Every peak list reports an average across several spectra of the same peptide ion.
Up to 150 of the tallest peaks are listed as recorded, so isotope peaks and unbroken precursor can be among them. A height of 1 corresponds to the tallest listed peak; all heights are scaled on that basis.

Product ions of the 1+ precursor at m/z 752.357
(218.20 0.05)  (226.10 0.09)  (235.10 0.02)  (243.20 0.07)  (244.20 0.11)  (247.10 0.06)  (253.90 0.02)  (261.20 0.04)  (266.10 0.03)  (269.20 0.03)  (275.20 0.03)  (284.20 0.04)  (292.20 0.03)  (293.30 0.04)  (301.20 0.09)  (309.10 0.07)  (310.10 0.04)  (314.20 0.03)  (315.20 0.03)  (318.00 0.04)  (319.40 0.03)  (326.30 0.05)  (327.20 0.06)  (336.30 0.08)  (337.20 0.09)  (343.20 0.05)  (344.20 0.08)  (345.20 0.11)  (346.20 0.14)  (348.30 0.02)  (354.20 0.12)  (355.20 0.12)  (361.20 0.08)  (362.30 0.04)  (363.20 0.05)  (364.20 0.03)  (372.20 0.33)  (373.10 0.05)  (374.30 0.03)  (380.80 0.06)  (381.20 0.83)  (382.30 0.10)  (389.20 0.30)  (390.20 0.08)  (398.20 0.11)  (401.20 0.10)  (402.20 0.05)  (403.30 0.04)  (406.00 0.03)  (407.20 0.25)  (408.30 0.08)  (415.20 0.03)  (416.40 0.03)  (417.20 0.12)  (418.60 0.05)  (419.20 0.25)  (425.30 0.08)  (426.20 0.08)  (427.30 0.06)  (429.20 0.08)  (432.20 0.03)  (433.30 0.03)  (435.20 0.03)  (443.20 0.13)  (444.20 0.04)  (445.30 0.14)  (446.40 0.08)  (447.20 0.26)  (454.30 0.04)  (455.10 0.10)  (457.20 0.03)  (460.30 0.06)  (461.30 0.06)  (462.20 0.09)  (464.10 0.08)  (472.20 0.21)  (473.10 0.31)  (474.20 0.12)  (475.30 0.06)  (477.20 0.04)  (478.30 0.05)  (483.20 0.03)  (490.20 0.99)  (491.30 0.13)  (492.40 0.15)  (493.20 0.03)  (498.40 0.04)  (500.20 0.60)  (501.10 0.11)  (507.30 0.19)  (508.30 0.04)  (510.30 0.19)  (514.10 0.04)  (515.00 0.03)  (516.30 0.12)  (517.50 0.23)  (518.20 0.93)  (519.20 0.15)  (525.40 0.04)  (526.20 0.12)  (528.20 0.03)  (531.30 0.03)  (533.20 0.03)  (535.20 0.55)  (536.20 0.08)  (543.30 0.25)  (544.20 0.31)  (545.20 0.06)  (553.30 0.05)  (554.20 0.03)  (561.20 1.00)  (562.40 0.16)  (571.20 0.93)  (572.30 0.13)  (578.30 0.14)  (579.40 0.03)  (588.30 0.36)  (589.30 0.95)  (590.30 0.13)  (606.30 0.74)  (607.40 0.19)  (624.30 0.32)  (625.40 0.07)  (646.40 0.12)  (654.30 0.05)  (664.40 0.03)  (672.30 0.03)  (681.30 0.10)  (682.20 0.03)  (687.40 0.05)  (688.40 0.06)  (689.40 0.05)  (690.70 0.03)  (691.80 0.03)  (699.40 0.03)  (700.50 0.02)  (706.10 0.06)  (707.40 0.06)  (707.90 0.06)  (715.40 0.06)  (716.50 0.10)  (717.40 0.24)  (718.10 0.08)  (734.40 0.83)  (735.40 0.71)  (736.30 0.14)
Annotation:
y3 +YAK 381.20
y4 +E 510.30
y5 +N 624.30
y6 +G 681.30
b4 372.20
b5 +Y 535.20
b6 +A 606.30
b4-H2O 354.20
b6-H2O 588.30
a6 578.30
precursor-H2O 734.40
b4 13C 373.10
y3 13C 382.30
b5 13C 536.20
b6 13C 607.40
y5 13C 625.40
y6 13C 682.20
Peptide call: AGNEYAK - 99%
Mods: none
Chemical formula: C32H49N9O12
Explained intensity: 24%
Bonds covered: 6 of 6
Protein: Aconitate hydratase B (acnB, P36683)
Order not fixed by the main ion series: none

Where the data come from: The sample analysed here came from Escherichia coli. Ion dissociation was performed by CID. Low-resolution MS/MS; allow 0.5 m/z on fragment masses.